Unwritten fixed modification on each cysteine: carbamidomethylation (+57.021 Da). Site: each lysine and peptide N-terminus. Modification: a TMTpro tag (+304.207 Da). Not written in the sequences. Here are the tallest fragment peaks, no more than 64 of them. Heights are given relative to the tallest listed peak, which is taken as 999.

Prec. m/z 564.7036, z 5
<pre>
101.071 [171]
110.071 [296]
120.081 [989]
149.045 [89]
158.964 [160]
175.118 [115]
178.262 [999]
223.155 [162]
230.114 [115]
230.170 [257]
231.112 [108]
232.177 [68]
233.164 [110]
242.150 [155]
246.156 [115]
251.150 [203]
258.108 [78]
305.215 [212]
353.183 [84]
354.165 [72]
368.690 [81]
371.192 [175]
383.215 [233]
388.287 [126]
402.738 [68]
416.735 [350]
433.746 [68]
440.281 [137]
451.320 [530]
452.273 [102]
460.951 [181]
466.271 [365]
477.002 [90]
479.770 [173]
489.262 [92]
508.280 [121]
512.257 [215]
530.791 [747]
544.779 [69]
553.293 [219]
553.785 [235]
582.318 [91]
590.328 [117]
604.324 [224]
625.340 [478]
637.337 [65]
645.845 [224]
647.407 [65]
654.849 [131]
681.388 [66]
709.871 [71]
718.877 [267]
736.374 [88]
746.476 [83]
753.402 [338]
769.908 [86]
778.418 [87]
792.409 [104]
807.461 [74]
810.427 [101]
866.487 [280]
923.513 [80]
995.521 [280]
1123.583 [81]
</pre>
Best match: HLNYVEFTQFLQELQLEHAR
Estimated probability: 0.99
Other candidates: none found
PTMs: only the fixed ones
Monoisotopic mass: 2818.4727 Da
Error: +3.2 ppm
Share of listed intensity explained: 62%
Protein match: Electrogenic aspartate/glutamate antiporter SLC25A12, mitochondrial (Slc25a12, Q8BH59)
Protein positions: 144-163
Residues the ladder does not order: H1-Y4
Fragment assignments: 101.071 Q immonium | 110.071 H immonium | 120.081 F immonium | 175.118 y1 | 230.114 internal TQ | 242.150 internal LQ | 246.156 y2 | 258.108 internal QE | 305.215 tag ion | 353.183 internal LQE-H2O | 368.690 y6-NH3(2+) | 371.192 internal LQE | 383.215 y3 | 416.735 b4(2+) | 433.746 y7(2+) | 466.271 b5(2+) | 489.262 y8-H2O(2+) | 512.257 y4 | 530.791 b6(2+) | 553.293 y9-H2O(2+) | 553.785 y9-NH3(2+) | 604.324 b7(2+) | 625.340 y5 | 645.845 b8-H2O(2+) | 654.849 b8(2+) | 709.871 b9-H2O(2+) | 718.877 b9(2+) | 736.374 y6-NH3 | 753.402 y6 | 792.409 b10(2+) | 866.487 y7 | 995.521 y8 | 1123.583 y9

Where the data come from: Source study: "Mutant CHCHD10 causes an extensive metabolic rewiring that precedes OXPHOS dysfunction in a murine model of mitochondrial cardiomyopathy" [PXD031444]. Sample: Mus musculus. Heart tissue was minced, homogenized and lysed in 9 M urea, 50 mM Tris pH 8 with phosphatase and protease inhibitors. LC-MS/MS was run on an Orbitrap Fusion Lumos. Conditions of this sample: material: heart. Enzyme: trypsin. Instrument: Orbitrap Fusion Lumos; fragmentation: HCD.